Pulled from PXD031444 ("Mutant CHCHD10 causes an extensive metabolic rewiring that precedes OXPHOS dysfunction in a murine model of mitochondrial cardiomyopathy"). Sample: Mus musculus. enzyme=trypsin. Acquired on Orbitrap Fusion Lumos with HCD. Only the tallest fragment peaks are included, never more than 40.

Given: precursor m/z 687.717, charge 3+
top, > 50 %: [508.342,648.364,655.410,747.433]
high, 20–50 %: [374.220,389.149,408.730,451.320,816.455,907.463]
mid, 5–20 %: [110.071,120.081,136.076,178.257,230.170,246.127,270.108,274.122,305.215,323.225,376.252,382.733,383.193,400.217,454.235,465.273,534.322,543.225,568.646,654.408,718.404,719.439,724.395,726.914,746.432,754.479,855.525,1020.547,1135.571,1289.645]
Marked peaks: F immonium = 120.081, internal C(+57.02)L-CO = 246.127, internal C(+57.02)L = 274.122, intact tag = 305.215, b(1) = 376.252, internal C(+57.02)LD = 389.149, y(1) = 451.320, y(2) = 508.342, b(3) = 534.322, b(4) = 648.364, y(3) = 655.410, a(5) = 719.439, b(5) = 747.433, y(4) = 754.479, y(5) = 855.525, b(6) = 907.463, b(7) = 1020.547, b(8) = 1135.571, b(10)-H2O = 1289.645
Call: (+304.21)-AGTNVC(+57.02)LDATVFGK(+304.21) (near certain)
Modifications: a TMTpro tag on the N-terminus, carbamidomethylation on C6 and a TMTpro tag on K14; Bond coverage: 12 of 13; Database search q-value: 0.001; From protein: Titin (Ttn, A2ASS6); Measured neutral mass: 2060.129 Da; Order not shown by the fragments: G2-T3